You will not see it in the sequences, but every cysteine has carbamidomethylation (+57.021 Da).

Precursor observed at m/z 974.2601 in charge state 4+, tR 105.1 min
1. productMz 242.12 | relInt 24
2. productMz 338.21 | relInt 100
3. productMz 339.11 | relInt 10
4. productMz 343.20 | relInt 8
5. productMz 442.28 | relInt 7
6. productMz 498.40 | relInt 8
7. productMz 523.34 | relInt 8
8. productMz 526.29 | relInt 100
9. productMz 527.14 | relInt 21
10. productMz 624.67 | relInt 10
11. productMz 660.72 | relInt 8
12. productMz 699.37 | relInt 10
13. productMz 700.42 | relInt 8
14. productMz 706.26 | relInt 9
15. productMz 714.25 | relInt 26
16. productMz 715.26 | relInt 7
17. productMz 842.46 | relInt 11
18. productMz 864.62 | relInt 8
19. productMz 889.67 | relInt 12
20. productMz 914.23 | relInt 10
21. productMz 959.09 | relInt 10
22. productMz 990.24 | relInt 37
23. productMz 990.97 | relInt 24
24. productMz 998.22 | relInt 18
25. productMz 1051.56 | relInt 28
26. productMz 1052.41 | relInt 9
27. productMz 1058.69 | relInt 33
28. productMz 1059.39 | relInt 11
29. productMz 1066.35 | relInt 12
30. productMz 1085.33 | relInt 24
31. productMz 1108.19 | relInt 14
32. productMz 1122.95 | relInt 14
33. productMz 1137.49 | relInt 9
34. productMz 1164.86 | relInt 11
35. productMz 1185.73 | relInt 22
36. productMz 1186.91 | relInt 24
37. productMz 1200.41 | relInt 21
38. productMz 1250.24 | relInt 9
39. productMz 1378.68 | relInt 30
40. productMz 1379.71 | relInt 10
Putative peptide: AGLVTSLGFGHVSGLVALVHPEAFIAALDPSEREDYR
Chance of being right: 0.90
Monoisotopic mass: 3893.0112 Da | Share of listed intensity explained: 64% | Cleavages seen: 12 of 36 | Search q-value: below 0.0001 | Source protein: Fatty acid synthase (MSMEI_4637, I7GCU8) | Precursor neutral mass: 3893.011 Da
Annotation:
- 242.12: b3
- 338.21: y2
- 442.28: b5
- 526.29: y8^2
- 699.37: b8
- 706.26: y18^3
- 990.24: y17^2
- 998.22: b21-H2O^2 or y27^3
- 1051.56: y8
- 1052.41: y8 isotope
- 1058.69: y18^2
- 1066.35: y29^3
- 1085.33: y30^3
- 1108.19: y19^2
- 1122.95: y31^3
- 1164.86: y20^2
- 1200.41: y21^2
- 1378.68: b15-H2O or y25^2

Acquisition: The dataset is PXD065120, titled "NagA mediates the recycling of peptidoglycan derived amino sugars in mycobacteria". The sample under study is from Mycolicibacterium smegmatis. Sample details: material: whole cells; medium: Middlebrook 7H9; time: mid-exponential phase (OD600 0.8); genotype: nagA deletion mutant. For digestion, trypsin was used. These spectra were measured on Orbitrap Fusion. Fragment masses are of low resolution, good to about 0.5 m/z.